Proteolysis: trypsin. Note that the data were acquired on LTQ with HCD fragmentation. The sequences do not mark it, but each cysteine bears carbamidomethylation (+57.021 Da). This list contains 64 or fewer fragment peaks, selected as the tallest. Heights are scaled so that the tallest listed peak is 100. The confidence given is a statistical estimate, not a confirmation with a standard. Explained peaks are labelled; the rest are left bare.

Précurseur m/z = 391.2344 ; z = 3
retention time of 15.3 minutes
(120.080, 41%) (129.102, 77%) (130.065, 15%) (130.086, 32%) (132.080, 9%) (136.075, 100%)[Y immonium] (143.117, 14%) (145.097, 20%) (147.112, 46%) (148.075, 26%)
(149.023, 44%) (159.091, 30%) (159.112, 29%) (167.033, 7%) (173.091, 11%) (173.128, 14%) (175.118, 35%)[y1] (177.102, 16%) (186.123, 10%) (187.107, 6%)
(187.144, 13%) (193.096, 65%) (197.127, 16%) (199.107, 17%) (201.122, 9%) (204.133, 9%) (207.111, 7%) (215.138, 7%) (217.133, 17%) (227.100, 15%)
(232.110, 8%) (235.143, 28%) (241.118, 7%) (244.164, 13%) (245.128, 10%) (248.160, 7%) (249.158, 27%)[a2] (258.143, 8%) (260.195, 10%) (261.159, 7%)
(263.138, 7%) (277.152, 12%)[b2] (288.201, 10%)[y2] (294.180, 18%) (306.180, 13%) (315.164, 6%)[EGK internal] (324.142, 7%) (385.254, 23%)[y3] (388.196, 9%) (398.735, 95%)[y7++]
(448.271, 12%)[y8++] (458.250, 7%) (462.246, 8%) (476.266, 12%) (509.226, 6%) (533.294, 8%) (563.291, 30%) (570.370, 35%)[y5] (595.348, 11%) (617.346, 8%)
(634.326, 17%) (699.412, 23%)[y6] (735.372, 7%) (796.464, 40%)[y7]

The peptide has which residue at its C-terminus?
Arginine (R).

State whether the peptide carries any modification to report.
None to report.

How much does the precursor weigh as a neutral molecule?
The m/z less the proton mass (1.00728), all multiplied by 3, is 1170.681 Da.

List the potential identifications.
IYVPEGKPLR (prob. 99%)

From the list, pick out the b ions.
b2.

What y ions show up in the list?
y1, y2, y3, y5, y6, y7 and y8.

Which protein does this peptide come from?
Pyruvate decarboxylase 2 (PDC2, Q9FFT4), residues 393 to 402; the same sequence is also encoded elsewhere (other genes: 2).

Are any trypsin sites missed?
None present.